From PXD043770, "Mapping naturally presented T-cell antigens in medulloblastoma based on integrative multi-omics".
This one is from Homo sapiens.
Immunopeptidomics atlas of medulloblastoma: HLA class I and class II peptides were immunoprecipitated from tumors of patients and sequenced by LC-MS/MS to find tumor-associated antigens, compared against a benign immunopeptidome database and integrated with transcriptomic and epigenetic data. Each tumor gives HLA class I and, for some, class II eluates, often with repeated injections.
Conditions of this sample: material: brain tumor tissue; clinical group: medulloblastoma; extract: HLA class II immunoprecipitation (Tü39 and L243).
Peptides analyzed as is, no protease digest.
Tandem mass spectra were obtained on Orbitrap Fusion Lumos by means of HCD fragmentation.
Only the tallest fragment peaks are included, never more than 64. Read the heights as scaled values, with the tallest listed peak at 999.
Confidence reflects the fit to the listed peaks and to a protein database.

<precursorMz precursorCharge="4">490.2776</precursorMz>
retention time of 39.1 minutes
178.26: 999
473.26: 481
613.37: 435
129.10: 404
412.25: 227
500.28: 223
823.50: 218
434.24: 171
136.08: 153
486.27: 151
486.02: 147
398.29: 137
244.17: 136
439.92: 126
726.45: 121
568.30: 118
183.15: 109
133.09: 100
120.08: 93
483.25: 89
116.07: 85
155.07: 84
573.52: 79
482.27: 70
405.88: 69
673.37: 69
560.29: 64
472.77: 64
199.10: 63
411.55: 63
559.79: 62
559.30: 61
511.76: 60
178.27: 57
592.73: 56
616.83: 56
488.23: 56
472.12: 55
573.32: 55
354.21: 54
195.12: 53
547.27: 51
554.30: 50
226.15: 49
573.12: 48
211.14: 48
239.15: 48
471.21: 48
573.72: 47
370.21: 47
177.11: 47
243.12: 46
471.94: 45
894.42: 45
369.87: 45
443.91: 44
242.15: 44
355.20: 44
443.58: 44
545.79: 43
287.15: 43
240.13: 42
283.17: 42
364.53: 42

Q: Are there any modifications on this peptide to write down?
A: Nope.

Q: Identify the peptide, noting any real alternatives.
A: KETEYKDKIPLLQQPK, 99%

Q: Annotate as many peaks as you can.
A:
244.17,y2
500.28,y4
613.37,y5
726.45,y6
823.50,y7
412.25,y7++
488.23,b4
894.42,b7
511.76,b8++
568.30,b9++
616.83,b10++
411.55,b10+++
673.37,b11++
129.10,y1-H2O
226.15,y2-H2O
354.21,y3-H2O
355.20,y3-NH3
482.27,y4-H2O
483.25,y4-NH3
240.13,b2-H2O
471.21,b4-NH3
559.30,b9-H2O++
559.79,b9-NH3++
486.02,precursor-NH3++++
370.21,int LQQ
136.08,imm. Y
486.27,precursor-NH3++++ isotope
560.29,b9-NH3++ isotope

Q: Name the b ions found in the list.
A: b4, b7, b8, b9, b10 and b11.